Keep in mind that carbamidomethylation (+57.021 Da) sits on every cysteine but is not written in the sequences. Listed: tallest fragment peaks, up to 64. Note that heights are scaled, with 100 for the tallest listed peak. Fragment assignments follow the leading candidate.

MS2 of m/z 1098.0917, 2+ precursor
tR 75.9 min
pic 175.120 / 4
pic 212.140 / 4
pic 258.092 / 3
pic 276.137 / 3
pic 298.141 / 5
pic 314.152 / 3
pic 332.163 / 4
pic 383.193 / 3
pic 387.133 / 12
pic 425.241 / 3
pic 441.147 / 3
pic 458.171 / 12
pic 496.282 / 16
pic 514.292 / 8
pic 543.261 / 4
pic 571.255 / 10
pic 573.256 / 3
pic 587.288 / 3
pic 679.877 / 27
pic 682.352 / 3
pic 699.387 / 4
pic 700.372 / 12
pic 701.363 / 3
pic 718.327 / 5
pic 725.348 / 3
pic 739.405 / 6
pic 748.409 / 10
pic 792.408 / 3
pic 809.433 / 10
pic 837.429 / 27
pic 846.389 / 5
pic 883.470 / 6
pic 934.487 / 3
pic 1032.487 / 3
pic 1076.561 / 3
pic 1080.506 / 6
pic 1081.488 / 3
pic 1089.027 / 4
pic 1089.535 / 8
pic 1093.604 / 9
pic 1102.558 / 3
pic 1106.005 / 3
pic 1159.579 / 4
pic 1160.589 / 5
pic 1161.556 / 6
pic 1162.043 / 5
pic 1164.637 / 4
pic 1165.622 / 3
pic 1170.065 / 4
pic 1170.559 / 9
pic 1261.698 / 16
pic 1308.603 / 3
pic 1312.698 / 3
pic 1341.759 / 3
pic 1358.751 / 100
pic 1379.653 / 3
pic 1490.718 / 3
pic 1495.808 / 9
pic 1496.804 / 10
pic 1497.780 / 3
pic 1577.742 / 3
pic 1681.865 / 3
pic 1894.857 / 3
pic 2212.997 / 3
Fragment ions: 175.120 y1; 699.387 y7; 883.470 y9; 1093.604 y11; 1164.637 y12; 1261.698 y13; 1358.751 y14; 679.877 y14(2+); 1495.808 y15; 748.409 y15(2+); 1681.865 y16; 514.292 b5; 700.372 b6; 837.429 b7; 934.487 b8; 1102.558 b10; 1312.698 b12; 1496.804 b14; 1076.561 y11-NH3; 739.405 y15-H2O(2+); 425.241 b4-H2O; 496.282 b5-H2O; 682.352 b6-H2O; 809.433 a7
Proposed peptide: DIITAWHPPAPLPSPGTTAPR (0.90)
Precursor mass error: +7.0 ppm | Share of listed intensity explained: 63% | Cleavages seen: 9 of 20 | Protein match: Interleukin-1 receptor-associated kinase 1 (IRAK1, P51617) | Location: 97-117 | Protein's organism: Homo sapiens | Observed mass: 2194.169 Da | Stretches of unproven order: D1-A5, P11-L12, P13-S14, P15-P20

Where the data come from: Species: Homo sapiens. Sample conditions: strain: HEK293T; material: cells; genotype: overexpression of Flag-tagged human RIPK1; treatment: anti-Flag pull-down of Flag-RIPK1; extract: anti-Flag immunoprecipitate, in-gel tryptic digest. The digesting enzyme was trypsin. Mass spectrometer: Orbitrap Fusion. Fragmentation method: HCD.